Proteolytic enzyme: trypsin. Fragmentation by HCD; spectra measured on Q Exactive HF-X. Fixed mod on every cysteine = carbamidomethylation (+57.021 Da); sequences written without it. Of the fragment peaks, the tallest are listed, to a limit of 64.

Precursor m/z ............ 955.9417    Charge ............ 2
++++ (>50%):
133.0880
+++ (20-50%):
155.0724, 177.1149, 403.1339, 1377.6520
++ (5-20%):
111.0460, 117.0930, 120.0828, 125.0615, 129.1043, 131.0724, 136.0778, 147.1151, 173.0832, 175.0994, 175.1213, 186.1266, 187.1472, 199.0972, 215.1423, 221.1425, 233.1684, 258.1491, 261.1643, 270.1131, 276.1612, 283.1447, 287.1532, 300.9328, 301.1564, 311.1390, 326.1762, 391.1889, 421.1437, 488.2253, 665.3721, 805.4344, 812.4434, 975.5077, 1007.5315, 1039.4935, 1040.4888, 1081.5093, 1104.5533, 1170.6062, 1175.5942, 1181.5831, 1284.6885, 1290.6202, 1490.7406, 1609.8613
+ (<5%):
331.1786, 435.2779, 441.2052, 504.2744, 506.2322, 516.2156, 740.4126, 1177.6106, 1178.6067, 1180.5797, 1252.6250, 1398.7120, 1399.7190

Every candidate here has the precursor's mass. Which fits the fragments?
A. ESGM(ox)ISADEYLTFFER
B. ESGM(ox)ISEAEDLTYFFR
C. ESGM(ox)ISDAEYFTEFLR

ESGM(ox)ISDAEYFTEFLR, labeled C.

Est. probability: 99%
Explained peaks:
120.0828,imm F
136.0778,imm Y
175.1213,y1
403.1339,b4-H2O
421.1437,b4
435.2779,y3
516.2156,b5-H2O
665.3721,y5
812.4434,y6
975.5077,y7
1104.5533,y8
1175.5942,y9
1290.6202,y10
1377.6520,y11
1490.7406,y12